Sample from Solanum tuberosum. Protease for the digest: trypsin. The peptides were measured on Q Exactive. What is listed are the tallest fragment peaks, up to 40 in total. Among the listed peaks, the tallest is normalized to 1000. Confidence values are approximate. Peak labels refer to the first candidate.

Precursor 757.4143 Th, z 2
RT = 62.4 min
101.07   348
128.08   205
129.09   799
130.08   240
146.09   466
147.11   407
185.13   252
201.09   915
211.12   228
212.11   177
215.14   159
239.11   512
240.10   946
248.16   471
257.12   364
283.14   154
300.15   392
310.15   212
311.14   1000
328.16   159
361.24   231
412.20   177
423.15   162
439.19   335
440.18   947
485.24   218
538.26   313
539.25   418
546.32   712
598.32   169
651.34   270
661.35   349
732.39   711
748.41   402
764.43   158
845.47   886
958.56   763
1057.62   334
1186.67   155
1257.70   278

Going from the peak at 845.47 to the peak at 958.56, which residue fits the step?
That is a gap of 113.09, so it matches leucine or isoleucine (L/I) (residue mass 113.08).

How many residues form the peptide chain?
14 amino acid residues.

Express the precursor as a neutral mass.
1512.814 Da, found by subtracting 1.00728 from the m/z and multiplying the difference by 2.

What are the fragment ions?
{"y2 +TK": 248.16, "y3 +I": 361.24, "y5 +GQ": 546.32, "y6 +D": 661.35, "y7 +A": 732.39, "y8 +L": 845.47, "y9 +I": 958.56, "y10 +V": 1057.62, "y11 +E": 1186.67, "y12 +A": 1257.70, "b2 +QQ": 257.12, "b3 +A": 328.16, "b2-H2O": 239.11, "b2-NH3": 240.10, "b3-H2O": 310.15, "b3-NH3": 311.14, "b4-H2O": 439.19, "b4-NH3": 440.18, "b5-H2O": 538.26, "b5-NH3": 539.25, "b6-H2O": 651.34, "b7-H2O": 764.43, "prec-H2O²⁺": 748.41, "int IT": 215.14}

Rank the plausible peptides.
QQAEVILADGQITK
Est. probability: 0.99

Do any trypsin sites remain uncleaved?
None.

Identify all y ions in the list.
y2, y3, y5, y6, y7, y8, y9, y10, y11 and y12.

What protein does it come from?
Protein TIC110, chloroplastic (KY290_038342, A0ABQ7TZZ7), residues 771 to 784.